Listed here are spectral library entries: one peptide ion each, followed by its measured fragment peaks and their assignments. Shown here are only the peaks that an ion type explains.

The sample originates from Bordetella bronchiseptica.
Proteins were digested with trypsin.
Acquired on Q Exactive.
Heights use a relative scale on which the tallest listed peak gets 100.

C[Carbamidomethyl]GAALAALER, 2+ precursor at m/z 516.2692
871.497 <13> (y9)
814.485 <28> (y8)
743.442 <29> (y7)
672.406 <35> (y6)
559.320 <47> (y5)
488.285 <16> (y4)
372.224 <16> (y7 2+)
360.134 <18> (b4)
289.097 <71> (b3)
256.166 <18> (int AAL)
218.059 <53> (b2)
190.065 <16> (a2)
175.119 <100> (y1)
158.093 <23> (y1-NH3)
133.043 <22> (a1)
112.087 <19> (Imm-R-NH3)
102.056 <15> (Imm-E)
Chance of being right: 99%

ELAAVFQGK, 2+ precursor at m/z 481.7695
720.404 <13> (y7)
649.369 <26> (y6)
578.332 <30> (y5)
479.263 <59> (y4)
367.198 <14> (b4-H2O)
332.193 <26> (y3)
315.166 <23> (y3-NH3)
314.182 <12> (y3-H2O)
296.160 <33> (b3-H2O)
276.134 <21> (int FQ)
243.135 <17> (b2)
242.149 <13> (int AAV)
225.122 <11> (b2-H2O)
215.139 <100> (a2)
204.134 <44> (y2)
186.124 <7> (y2-H2O)
171.113 <10> (int AV)
147.113 <7> (y1)
143.118 <16> (int AV-CO)
143.081 <11> (int AA)
130.087 <13> (y1-NH3)
129.103 <25> (y1-H2O)
120.081 <91> (Imm-F)
115.087 <16> (int AA-CO)
102.055 <19> (a1)
101.071 <14> (Imm-Q)
Chance of being right: 99%

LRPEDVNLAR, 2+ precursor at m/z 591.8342
913.475 <67> (y8)
824.429 <21> (b7)
816.420 <8> (y7)
710.386 <6> (b6)
687.378 <13> (y6)
611.315 <31> (b5)
572.352 <37> (y5)
496.287 <7> (b4)
457.240 <10> (y8 2+)
342.132 <9> (int PED)
270.193 <34> (b2)
253.166 <100> (b2-NH3)
246.157 <8> (y2)
229.131 <9> (y2-NH3)
185.128 <7> (int LA)
175.119 <97> (y1)
158.093 <25> (y1-NH3)
157.133 <9> (int LA-CO)
112.087 <19> (Imm-R-NH3)
102.055 <12> (Imm-E)
Chance of being right: 99%

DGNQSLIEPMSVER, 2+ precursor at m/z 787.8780
1160.601 <40> (y10)
1073.567 <30> (y9)
960.482 <69> (y8)
847.399 <57> (y7)
829.388 <7> (y7-H2O)
718.355 <100> (y6)
701.329 <10> (y6-NH3)
615.272 <5> (b6)
598.251 <6> (b6-NH3)
597.264 <10> (b6-H2O)
502.190 <11> (b5)
490.261 <6> (y4)
485.161 <8> (b5-NH3)
484.177 <7> (b5-H2O)
415.154 <10> (b4)
403.231 <5> (y3)
398.131 <8> (b4-NH3)
304.161 <7> (y2)
287.099 <24> (b3)
269.089 <11> (b3-H2O)
243.109 <8> (int NQ)
216.098 <6> (int QS)
201.123 <5> (int SL)
198.087 <4> (int QS-H2O)
175.119 <30> (y1)
173.129 <5> (int SL-CO)
173.056 <14> (b2)
172.071 <8> (int GN)
145.061 <5> (a2)
102.055 <4> (Imm-E)
101.071 <8> (Imm-Q)
Chance of being right: 99%

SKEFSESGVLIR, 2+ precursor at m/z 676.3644
1136.596 <78> (y10)
1118.582 <12> (y10-H2O)
1007.552 <69> (y9)
860.486 <65> (y8)
773.452 <19> (y7)
644.409 <38> (y6)
557.378 <9> (y5)
492.242 <13> (b4)
345.177 <44> (b3)
327.165 <23> (b3-H2O)
216.135 <63> (b2)
199.108 <16> (b2-NH3)
198.124 <19> (b2-H2O)
175.119 <100> (y1)
158.093 <25> (y1-NH3)
120.081 <64> (Imm-F)
112.087 <16> (Imm-R-NH3)
102.056 <14> (Imm-E)
Chance of being right: 99%